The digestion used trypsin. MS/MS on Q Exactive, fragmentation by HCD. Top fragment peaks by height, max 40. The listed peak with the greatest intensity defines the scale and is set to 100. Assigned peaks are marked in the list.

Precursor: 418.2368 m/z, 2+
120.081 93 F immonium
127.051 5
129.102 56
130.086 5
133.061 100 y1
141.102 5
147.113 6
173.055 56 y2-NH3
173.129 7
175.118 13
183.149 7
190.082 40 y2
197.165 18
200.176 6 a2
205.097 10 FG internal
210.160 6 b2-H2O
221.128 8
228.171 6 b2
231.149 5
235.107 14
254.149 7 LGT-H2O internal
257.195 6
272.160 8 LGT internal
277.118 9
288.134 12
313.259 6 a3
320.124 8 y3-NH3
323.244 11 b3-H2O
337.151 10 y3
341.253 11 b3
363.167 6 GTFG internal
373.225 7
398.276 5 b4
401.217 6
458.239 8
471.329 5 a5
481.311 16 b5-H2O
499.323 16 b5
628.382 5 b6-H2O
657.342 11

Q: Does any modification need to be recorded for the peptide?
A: The answer is no.

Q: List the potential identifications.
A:
#1 KVLGTFGN [almost certain]

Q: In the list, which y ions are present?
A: y1, y2 and y3.

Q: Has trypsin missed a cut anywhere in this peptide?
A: 1, C-terminal to K1.

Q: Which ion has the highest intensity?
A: The signal at m/z 133.061 is annotated y1: the last residue (N), charge 1+.

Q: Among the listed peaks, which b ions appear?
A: b2, b3, b4 and b5.